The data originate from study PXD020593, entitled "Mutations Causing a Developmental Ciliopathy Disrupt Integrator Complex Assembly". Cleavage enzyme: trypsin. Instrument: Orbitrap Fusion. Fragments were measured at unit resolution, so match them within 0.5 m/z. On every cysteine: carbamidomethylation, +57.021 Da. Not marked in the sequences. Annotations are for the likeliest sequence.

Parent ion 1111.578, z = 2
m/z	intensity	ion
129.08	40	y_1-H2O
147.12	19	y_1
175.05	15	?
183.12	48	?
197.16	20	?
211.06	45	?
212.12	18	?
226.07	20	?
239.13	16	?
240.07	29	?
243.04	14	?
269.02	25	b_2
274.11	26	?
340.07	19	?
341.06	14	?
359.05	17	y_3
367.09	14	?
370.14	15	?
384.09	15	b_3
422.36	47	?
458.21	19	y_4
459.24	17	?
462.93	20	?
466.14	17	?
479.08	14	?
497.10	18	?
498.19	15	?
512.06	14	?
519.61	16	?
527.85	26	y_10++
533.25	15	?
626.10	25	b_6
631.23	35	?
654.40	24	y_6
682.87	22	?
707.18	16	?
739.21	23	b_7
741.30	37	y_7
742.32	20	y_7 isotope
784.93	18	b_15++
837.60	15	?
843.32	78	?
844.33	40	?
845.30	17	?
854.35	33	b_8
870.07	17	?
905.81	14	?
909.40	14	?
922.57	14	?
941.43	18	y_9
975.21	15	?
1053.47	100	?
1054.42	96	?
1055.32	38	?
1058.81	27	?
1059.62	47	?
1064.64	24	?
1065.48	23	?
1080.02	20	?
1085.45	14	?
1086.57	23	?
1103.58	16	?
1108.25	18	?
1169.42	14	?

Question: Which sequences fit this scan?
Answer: HMDGGQIDGQEITVSPVVLVK - 99%

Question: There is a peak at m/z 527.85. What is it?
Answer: Ion y_10++ is the peak at m/z 527.85: the last 10 residues (ITVSPVVLVK), charge 2+.

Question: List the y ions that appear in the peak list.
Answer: y1, y3, y4, y6, y7, y9 and y10.

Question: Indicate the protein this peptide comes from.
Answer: LD23870p (RnpS1, Q9VHC0, Drosophila melanogaster), residues 280 to 300.